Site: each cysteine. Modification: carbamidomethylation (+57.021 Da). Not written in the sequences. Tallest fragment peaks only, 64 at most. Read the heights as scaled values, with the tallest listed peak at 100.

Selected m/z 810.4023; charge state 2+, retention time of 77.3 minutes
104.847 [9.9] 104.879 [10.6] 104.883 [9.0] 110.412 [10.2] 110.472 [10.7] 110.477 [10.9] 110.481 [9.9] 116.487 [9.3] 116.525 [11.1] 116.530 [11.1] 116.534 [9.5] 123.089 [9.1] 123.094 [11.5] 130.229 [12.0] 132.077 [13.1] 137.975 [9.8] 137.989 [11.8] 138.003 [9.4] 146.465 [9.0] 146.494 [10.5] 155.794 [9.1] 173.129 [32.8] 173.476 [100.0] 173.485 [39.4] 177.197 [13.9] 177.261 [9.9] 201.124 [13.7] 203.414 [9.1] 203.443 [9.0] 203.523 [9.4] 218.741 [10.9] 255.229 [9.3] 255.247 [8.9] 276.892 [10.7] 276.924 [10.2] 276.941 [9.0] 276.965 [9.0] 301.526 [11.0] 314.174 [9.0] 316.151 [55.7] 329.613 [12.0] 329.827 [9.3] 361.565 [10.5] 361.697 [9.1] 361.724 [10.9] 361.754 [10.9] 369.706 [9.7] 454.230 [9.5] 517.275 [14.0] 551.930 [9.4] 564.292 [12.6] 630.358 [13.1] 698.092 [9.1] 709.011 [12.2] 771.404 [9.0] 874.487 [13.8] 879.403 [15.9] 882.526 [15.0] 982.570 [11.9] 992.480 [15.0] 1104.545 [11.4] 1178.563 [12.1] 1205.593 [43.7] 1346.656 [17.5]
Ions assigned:
517.275,y4+
630.358,y5+
874.487,y7+
1104.545,y9+
1205.593,y10+
201.124,b2+
316.151,b3+
173.129,a2+
Candidates, best first:
1. SLDVTDDMLIEVNR [high]
Modified residues: none
Chemical formula: C67H114N18O26S
Theoretical neutral mass: 1618.7872 Da
Precursor error: +1.7 ppm
Intensity explained: 22%
Bonds covered: 7 of 13
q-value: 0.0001
Protein's organism: Nitratidesulfovibrio vulgaris
Precursor neutral mass: 1618.790 Da

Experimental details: Sample from Nitratidesulfovibrio vulgaris str. Hildenborough. Recorded for this sample: strain: Hildenborough DSM 644; material: whole cell pellet; treatment: no sulfamethoxazole; dose: 0 µM; medium: hydrogen, acetate, sulfate; time: day 31, late stationary phase; extract: tryptic digest of crude extract. Peptides were produced with trypsin as the protease. Spectra from Orbitrap Fusion, fragmentation method HCD.